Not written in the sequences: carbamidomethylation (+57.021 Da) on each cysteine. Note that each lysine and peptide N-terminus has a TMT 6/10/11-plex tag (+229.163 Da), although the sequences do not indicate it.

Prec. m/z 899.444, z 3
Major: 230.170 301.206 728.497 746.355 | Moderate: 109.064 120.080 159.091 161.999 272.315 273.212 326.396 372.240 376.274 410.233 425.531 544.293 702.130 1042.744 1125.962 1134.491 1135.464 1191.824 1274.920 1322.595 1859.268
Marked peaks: y4 728.497, cleaved tag 230.170, b1 301.206, b6 746.355, b4 544.293, imm(W) 159.091, y1 376.274, b9 1134.491, b2 372.240, a1 273.212, imm(F) 120.080
Best candidate: AAGDSDSWDADAFSVEDPVRK (probable)
Molecular formula: C111[13C]8H180N28[15N]2O41
Monoisotopic mass: 2695.3131 Da
Intensity explained: 70%
Cleavages seen: 7 of 20
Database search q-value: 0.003
Protein match: Eukaryotic translation initiation factor 3 subunit J (EIF3J, O75822)
Species: Homo sapiens
Precursor neutral mass: 2695.310 Da
Specificity: one end was not made by the enzyme
Stretches of unproven order: G3-D4, S5-D6, S7-D9, A10-D17, P18-R20

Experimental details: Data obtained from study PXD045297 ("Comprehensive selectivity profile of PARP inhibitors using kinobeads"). The sample was prepared from Homo sapiens. Sample details: material: lysate mix of HEK293, K-562, HepG2 cells and placenta; method: kinobeads pull-down, TMT labelled. Digestion protease: trypsin.